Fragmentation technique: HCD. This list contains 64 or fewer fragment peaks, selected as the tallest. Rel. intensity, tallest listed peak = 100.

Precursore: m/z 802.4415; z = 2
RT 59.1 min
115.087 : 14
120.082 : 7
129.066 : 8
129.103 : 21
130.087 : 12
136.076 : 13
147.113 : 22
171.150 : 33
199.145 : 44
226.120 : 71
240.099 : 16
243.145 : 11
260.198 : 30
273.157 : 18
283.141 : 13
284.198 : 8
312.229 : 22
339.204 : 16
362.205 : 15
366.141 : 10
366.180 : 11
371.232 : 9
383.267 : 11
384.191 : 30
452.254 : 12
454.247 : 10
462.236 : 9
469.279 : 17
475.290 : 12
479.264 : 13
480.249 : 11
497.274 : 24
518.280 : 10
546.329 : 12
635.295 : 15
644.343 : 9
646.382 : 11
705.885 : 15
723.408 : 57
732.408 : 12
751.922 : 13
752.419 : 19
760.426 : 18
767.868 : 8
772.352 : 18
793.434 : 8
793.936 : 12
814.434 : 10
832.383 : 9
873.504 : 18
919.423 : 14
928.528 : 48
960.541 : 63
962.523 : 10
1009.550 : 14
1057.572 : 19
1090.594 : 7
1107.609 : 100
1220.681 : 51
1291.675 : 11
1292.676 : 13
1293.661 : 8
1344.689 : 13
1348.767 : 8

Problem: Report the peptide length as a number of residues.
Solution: 14 residues long.

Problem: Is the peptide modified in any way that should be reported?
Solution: No, nothing to report.

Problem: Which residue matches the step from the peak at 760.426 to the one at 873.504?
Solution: For a gap of 113.078, the match is leucine or isoleucine (L/I), with residue mass 113.084.

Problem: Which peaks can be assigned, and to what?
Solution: 120.08 (imm(F)) | 129.10 (y1-H2O) | 130.09 (y1-NH3) | 147.11 (y1) | 226.12 (int(PQ)) | 243.15 (int(NK)) | 260.20 (y2) | 283.14 (int(GPQ)) | 339.20 (int(PQL)) | 366.18 (b4-H2O) | 371.23 (y3-H2O) | 384.19 (b4) | 462.24 (int(FSLN)) | 469.28 (a5) | 479.26 (b5-H2O) | 480.25 (b5-NH3) | 497.27 (b5) | 518.28 (y4) | 644.34 (b6) | 646.38 (y5) | 723.41 (y12²⁺) | 751.92 (y13²⁺) | 752.42 (y13²⁺+i) | 760.43 (y6) | 793.43 (precursor-H2O²⁺) | 793.94 (precursor-NH3²⁺) | 873.50 (y7) | 960.54 (y8) | 1090.59 (y9-NH3) | 1107.61 (y9) | 1220.68 (y10) | 1344.69 (b12) | 1348.77 (y11)

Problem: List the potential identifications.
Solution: TGPQLFSLNKEELK
Probability: 0.99

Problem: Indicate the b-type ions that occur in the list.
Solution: b4, b5, b6 and b12.

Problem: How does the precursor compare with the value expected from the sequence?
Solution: Calculated m/z 802.4381 implies an error of +4.2 ppm.

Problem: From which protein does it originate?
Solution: Epidermal growth factor receptor kinase substrate 8-like protein 2 (EPS8L2, Q9H6S3), residues 654 to 667.

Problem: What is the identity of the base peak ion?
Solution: m/z 1107.609 is identified as y9, representing the last 9 residues (FSLNKEELK), charge 1+.